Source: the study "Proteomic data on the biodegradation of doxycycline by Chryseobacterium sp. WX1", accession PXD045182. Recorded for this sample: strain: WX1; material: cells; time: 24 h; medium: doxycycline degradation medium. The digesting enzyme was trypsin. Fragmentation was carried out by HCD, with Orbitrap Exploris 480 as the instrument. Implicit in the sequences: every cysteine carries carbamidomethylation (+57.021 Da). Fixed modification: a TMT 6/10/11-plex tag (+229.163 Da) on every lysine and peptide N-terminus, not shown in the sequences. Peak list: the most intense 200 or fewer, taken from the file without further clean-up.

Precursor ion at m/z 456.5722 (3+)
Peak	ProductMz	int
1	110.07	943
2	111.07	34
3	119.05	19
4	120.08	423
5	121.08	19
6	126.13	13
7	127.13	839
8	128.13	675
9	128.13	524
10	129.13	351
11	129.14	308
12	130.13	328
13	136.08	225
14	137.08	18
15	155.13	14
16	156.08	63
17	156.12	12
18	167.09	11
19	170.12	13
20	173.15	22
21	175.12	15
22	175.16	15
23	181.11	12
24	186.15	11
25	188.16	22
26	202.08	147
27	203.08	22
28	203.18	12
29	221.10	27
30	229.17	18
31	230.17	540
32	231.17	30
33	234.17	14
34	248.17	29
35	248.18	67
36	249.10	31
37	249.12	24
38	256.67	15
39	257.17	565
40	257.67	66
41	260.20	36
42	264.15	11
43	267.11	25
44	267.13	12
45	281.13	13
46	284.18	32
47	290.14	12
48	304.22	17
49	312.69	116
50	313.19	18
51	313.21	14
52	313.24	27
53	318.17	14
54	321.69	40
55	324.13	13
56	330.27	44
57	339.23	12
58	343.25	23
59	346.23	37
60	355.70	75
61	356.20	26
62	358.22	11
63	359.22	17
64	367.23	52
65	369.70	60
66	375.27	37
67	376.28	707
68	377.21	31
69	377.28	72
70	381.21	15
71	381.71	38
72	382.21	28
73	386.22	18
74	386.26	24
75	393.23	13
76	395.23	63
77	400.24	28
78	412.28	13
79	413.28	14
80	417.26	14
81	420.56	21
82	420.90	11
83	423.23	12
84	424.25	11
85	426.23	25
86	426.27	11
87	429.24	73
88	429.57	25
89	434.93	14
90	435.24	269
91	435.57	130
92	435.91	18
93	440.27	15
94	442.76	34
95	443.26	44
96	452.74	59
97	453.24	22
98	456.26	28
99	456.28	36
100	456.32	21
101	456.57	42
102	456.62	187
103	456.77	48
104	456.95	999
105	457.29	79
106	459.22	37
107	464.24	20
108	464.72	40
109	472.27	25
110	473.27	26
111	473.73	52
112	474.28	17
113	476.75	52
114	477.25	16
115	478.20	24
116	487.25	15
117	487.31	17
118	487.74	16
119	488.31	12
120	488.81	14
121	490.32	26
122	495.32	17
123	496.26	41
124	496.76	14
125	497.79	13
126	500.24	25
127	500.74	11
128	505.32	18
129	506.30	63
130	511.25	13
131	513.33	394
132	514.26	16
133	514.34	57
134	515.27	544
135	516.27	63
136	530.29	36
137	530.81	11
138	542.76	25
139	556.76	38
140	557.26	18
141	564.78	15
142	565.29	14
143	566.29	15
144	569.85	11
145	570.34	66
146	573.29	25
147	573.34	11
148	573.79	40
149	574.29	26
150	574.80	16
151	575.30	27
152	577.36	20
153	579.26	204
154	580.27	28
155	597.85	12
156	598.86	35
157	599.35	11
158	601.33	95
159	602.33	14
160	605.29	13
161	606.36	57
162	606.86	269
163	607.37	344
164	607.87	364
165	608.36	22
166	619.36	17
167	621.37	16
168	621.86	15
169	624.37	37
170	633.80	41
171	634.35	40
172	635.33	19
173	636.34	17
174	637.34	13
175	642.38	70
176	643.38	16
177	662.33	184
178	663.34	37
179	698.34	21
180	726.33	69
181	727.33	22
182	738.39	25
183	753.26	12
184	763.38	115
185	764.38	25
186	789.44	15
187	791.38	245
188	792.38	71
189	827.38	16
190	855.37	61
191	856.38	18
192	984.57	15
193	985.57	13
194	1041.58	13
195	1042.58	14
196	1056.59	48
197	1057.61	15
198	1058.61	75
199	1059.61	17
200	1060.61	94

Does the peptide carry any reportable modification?
Yes. Present: oxidation on M1.

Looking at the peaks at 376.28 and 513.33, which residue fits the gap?
The gap equals 137.05 and corresponds to histidine (H), which has a residue mass of 137.06.

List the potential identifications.
M[Oxidation]SDFEHK
Assignment confidence: near certain, 99%

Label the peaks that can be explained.
- Imm-H, 110.07
- Imm-H isotope, 111.07
- Imm-F, 120.08
- Imm-F isotope, 121.08
- reporter ion, 126.13
- reporter ion, 127.13
- reporter ion, 128.13
- reporter ion, 128.13
- reporter ion, 129.13
- reporter ion, 129.14
- reporter ion, 130.13
- whole tag, 230.17
- whole tag isotope, 231.17
- internal-EH-18, 249.10
- y2^2, 257.17
- y2^2 isotope, 257.67
- internal-EH, 267.11
- y3-18^2, 312.69
- y3-18^2 isotope, 313.19
- y3^2, 321.69
- y1, 376.28
- b1, 377.21
- y1 isotope, 377.28
- y4-18^2, 386.22
- y4^2, 395.23
- b2-64, 400.24
- prec-64^3, 435.24
- prec-64^3 isotope, 435.57
- prec-64^3 2nd isotope, 435.91
- y5^2, 452.74
- y5^2 isotope, 453.24
- prec^3, 456.57
- b2, 464.24
- y6-18^2, 487.25
- y6-17^2, 487.74
- y2-18, 495.32
- y6^2, 496.26
- y6^2 isotope, 496.76
- y2, 513.33
- y2 isotope, 514.34
- b3-64, 515.27
- b3-64 isotope, 516.27
- b3, 579.26
- b3 isotope, 580.27
- y3-18, 624.37
- y3, 642.38
- y3 isotope, 643.38
- b4-64, 662.33
- b4-64 isotope, 663.34
- a4, 698.34
- b4, 726.33
- b4 isotope, 727.33
- y4, 789.44
- b5-64, 791.38
- b5-64 isotope, 792.38
- a5, 827.38
- b5, 855.37
- b5 isotope, 856.38